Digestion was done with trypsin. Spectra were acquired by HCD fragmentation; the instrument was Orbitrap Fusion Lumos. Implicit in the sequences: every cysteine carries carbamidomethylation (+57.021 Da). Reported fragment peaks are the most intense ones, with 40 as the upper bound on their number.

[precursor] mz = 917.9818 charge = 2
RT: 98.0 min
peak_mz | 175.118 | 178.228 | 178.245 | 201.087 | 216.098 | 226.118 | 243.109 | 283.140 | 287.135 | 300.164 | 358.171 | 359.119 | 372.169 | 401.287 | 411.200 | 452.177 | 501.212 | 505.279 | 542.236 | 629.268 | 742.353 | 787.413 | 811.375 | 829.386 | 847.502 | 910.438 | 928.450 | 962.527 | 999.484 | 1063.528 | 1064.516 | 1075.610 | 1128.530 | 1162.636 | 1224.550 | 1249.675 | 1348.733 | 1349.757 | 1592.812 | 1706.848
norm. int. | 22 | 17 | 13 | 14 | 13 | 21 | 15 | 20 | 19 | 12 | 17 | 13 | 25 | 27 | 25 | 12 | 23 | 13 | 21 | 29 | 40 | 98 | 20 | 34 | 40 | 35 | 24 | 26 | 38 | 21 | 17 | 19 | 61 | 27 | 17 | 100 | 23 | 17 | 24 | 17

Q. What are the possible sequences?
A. KNDEVSSLDAFLDLIR
Match confidence: very strong, 99%
Other candidates: none

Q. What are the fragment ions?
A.
- 175.118: y1
- 401.287: y3
- 847.502: y7
- 962.527: y8
- 1075.610: y9
- 1162.636: y10
- 1249.675: y11
- 1348.733: y12
- 1592.812: y14
- 1706.848: y15
- 358.171: b3
- 226.118: b2-NH3
- 359.119: int. NDE
Looks chimeric with: AYHEQLSVAEITNACFEPANQMVK (3+), giving y4 505.279, b5 629.268, b6 742.353, y7 787.413, b7 829.386, b8 928.450, b9 999.484, b10 1128.530